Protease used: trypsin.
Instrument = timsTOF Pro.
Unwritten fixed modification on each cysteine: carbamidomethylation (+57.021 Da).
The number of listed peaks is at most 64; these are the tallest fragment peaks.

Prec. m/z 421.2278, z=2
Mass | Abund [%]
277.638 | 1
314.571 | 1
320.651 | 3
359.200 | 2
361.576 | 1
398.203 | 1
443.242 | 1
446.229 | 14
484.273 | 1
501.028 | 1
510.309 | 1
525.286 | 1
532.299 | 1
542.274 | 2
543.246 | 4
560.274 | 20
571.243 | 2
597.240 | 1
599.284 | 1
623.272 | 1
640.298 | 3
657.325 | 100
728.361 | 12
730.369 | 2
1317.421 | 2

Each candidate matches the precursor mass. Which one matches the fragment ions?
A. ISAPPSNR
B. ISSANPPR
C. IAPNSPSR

C. Matched b and y ions per candidate: 1 for A, 1 for B and 5 for C.

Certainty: 0.99
Fragment ions:
y3 359.200
y4 446.229
y5 560.274
y6 657.325
y7 728.361
y5-NH3 543.246
y6-NH3 640.298
y6-NH3^2+ 320.651